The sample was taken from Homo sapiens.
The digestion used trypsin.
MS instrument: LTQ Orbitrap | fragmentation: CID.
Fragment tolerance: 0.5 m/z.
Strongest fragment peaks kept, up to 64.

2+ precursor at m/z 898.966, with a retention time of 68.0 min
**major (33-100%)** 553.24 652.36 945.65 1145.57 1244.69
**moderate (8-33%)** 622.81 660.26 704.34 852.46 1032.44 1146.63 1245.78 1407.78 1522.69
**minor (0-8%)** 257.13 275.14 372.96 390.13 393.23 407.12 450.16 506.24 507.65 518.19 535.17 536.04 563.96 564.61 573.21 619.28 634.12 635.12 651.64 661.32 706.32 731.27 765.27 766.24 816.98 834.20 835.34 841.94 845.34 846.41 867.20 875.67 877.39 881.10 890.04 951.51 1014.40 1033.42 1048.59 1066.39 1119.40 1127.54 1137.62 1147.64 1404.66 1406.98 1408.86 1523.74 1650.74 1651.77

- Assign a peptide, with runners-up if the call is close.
  [+229.1629]-YGPIADVSIVYDQQ (0.99)

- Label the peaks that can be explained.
  275.14  y2
390.13  y3
553.24  y4
652.36  y5
765.27  y6
852.46  y7
951.51  y8
1066.39  y9
1137.62  y10
1404.66  y13
393.23  b1
660.26  b4
731.27  b5
846.41  b6
945.65  b7
1032.44  b8
1145.57  b9
1244.69  b10
1407.78  b11
1522.69  b12
1650.74  b13
535.17  y4-H2O
536.04  y4-NH3
634.12  y5-H2O
635.12  y5-NH3
1048.59  y9-H2O
1127.54  b9-H2O
890.04  p-H2O++
661.32  b4 isotope
766.24  y6 isotope
1033.42  b8 isotope
1146.63  b9 isotope
1245.78  b10 isotope
1408.86  b11 isotope
1523.74  b12 isotope
1651.77  b13 isotope

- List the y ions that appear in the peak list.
  y2, y3, y4, y5, y6, y7, y8, y9, y10 and y13.